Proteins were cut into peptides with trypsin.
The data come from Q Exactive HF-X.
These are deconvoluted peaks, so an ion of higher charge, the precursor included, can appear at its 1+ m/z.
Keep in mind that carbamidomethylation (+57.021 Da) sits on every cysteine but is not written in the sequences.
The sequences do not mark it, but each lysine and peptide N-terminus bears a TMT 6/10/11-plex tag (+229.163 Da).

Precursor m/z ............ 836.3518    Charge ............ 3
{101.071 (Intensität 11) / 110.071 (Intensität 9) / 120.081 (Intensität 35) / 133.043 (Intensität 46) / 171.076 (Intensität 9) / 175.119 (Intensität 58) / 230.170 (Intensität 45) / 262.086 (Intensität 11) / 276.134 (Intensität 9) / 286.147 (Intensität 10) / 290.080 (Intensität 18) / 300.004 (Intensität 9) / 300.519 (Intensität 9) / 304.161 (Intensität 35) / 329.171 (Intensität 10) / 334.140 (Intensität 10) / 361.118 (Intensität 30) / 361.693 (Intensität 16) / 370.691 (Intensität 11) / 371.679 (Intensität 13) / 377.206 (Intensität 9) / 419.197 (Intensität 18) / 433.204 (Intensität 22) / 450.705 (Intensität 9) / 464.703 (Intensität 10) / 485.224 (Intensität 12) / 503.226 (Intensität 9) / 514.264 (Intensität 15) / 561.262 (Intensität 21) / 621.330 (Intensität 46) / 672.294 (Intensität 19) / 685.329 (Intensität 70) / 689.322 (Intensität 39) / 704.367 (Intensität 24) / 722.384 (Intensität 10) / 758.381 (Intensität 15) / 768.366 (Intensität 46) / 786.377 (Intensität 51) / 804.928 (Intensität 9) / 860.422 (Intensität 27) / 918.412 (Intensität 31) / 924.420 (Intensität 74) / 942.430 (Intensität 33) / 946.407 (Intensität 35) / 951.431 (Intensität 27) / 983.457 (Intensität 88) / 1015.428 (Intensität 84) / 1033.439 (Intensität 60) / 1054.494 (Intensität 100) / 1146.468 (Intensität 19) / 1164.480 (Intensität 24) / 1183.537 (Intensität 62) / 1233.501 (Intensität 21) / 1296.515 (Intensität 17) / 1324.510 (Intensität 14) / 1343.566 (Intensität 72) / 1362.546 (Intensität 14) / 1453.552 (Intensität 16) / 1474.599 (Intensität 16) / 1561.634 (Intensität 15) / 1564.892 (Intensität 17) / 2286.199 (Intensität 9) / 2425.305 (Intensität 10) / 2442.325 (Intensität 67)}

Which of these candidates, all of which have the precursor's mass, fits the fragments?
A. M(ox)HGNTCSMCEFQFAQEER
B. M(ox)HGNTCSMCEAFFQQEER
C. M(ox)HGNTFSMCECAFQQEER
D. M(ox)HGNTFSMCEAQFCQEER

B, namely M(ox)HGNTCSMCEAFFQQEER. Matching the b and y ions to the spectrum gives 20 for A, 22 for B, 10 for C and 9 for D.

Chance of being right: 98%
Explained peaks: y1 (175.119), y2 (304.161), y3 (433.204), y4 (561.262), y5 (689.322), y7 (983.457), y8 (1054.494), y9 (1183.537), y10 (1343.566), y10 2+ (672.294), y11 (1474.599), y12 (1561.634), b1 (377.206), b2 (514.264), b3 2+ (286.147), b4 (685.329), b5 (786.377), b6 (946.407), b7 (1033.439), b8 (1164.480), b9 (1324.510), b10 (1453.552), b4-CH4SO (621.330), b5-H2O (768.366), b6-H2O 2+ (464.703), b7-H2O (1015.428), b8-H2O (1146.468), a5 (758.381), a6 (918.412), a9 (1296.515), internal TC (262.086), internal FQ (276.134), internal CE (290.080), internal CEA (361.118), immonium Q (101.071), immonium H (110.071), immonium F (120.081), immonium C(cam) (133.043), intact tag (230.170)